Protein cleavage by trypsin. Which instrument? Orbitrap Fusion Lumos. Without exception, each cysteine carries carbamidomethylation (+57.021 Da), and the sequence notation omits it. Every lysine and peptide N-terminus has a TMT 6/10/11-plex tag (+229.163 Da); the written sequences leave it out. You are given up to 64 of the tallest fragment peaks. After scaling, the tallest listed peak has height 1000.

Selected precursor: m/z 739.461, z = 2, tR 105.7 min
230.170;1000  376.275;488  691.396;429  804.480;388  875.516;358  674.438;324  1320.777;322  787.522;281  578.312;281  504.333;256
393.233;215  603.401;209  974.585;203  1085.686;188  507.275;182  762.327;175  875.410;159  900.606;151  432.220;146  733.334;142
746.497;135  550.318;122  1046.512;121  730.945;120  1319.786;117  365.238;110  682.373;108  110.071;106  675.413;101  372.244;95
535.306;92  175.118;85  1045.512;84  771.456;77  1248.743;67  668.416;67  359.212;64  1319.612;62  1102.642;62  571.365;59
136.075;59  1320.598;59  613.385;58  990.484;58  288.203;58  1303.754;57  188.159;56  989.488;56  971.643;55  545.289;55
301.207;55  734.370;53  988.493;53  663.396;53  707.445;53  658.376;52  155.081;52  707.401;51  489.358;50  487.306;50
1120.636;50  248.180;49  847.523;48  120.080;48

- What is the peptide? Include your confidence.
  YNALLAVQK
Assignment confidence: 99%

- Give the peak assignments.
  y1 +K	376.275
y2 +Q	504.333
y3 +V	603.401
y4 +A	674.438
y5 +L	787.522
y6 +L	900.606
y7 +A	971.643
y8 +N	1085.686
b1 +Y	393.233
b2 +N	507.275
b3 +A	578.312
b4 +L	691.396
b5 +L	804.480
b6 +A	875.516
b7 +V	974.585
b8 +Q	1102.642
y2-NH3	487.306
a1	365.238
a3	550.318
a6	847.523
parent-NH3²⁺	730.945
imm Y	136.075
tag ion	230.170